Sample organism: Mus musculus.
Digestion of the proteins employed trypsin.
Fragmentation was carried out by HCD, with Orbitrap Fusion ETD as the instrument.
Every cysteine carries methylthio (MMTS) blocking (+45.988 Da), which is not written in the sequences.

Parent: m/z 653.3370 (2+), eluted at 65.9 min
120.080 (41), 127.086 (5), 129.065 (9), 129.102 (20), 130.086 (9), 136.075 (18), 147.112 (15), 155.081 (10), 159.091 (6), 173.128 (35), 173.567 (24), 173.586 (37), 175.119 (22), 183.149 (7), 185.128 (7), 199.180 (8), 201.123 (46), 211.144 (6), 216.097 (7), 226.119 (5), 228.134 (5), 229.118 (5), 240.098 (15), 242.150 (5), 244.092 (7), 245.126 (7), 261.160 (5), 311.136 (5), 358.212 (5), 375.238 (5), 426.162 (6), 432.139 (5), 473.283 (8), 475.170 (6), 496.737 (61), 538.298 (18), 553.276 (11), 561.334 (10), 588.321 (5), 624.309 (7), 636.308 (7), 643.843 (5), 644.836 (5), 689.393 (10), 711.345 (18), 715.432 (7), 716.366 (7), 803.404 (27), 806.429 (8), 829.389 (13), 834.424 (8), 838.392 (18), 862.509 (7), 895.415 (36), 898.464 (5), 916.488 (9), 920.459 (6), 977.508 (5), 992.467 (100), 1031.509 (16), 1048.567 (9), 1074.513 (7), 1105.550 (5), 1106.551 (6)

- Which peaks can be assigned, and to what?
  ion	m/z
y1 +R	175.12
y3 +IS	375.24
y5 +SV	561.33
y6 +Q	689.39
y7 +C	838.39
y8 +G	895.42
y9 +P	992.47
y9(2+)	496.74
y10 +L	1105.55
y10(2+)	553.28
b2 +SL	201.12
y2-17	245.13
y3-17	358.21
a2	173.13
internal-PG-28	127.09
internal-PG	155.08
internal-LP-28	183.15
internal-LP	211.14
internal-QS	216.10
internal-PGCQ	432.14
y10 13C	1106.55

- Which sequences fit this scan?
  SLLPGCQSVISR (confident, 99%)

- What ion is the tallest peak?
  The peak at m/z 992.467 comes from y9, that is, the last 9 residues (PGCQSVISR), charge 1+.

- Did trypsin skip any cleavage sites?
  Zero.

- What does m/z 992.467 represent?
  The ion y9 accounts for m/z 992.467: the last 9 residues (PGCQSVISR), charge 1+.

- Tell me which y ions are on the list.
  y1, y3, y5, y6, y7, y8, y9 and y10.